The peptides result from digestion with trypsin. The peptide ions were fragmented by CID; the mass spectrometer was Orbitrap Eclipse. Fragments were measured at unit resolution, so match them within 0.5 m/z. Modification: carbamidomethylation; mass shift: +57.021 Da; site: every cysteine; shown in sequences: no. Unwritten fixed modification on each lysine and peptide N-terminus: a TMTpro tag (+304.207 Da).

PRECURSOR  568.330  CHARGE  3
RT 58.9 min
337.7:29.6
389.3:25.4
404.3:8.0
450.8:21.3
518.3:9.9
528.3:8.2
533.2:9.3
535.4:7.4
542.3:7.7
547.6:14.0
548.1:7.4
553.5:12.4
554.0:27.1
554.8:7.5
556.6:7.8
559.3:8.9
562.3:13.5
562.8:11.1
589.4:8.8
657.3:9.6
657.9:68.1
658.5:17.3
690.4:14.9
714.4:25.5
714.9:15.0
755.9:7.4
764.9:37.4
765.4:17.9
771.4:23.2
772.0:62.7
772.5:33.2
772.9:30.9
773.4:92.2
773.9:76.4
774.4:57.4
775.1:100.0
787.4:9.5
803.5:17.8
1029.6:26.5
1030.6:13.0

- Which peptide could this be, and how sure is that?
  VNRPELTAELTR (99%)

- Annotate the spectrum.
  337.7: b3²⁺, 389.3: y3, 404.3: b1, 450.8: b5²⁺, 518.3: y4 or b2, 562.3: prec-H2O³⁺, 589.4: y5, 657.9: b9²⁺, 690.4: y6, 714.4: b10²⁺, 755.9: b11-H2O²⁺, 764.9: b11²⁺, 771.4: b4, 803.5: y7, 1029.6: y9, 1030.6: y9 isotope

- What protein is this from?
  Cytoplasmic protein (KY5_3171, A0A291Q921), residues 381 to 392.

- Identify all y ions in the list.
  y3, y5, y6, y7 and y9.